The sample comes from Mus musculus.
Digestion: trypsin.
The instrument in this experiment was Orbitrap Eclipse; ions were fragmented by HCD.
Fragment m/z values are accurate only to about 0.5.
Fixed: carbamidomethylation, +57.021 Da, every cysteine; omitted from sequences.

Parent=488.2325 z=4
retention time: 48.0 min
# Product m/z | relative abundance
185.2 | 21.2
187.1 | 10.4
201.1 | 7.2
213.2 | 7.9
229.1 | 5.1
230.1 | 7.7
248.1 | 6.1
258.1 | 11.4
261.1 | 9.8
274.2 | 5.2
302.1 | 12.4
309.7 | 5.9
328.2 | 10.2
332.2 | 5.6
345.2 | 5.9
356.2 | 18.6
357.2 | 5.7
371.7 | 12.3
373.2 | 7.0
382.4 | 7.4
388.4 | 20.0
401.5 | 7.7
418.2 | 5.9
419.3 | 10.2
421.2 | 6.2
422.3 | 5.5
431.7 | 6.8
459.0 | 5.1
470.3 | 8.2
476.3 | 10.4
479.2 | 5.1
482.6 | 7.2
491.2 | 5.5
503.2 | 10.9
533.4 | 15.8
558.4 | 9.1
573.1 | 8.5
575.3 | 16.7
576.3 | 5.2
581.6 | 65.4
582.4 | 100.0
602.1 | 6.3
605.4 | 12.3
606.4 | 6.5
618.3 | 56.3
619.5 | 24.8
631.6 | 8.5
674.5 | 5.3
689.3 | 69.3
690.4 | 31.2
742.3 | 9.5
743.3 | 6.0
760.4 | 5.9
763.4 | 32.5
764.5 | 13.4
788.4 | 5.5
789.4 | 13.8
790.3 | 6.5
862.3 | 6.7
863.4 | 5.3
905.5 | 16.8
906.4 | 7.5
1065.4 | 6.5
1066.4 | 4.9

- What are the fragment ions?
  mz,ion
261.1,y3
332.2,y4
419.3,y5
605.4,y6
742.3,y7
371.7,y7++
905.5,y8
1065.4,y9
533.4,y9++
581.6,y10++
388.4,y10+++
631.6,y11++
356.2,b4
503.2,b5
618.3,b6
309.7,b6++
689.3,b7
345.2,b7++
788.4,b8
187.1,y2-NH3
760.4,a8
357.2,b4 iso1
606.4,y6 iso1
690.4,b7 iso1
743.3,y7 iso1
906.4,y8 iso1
1066.4,y9 iso1

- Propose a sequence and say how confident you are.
  RAGAFDAVPCYHWSAGGK
P(correct): 99%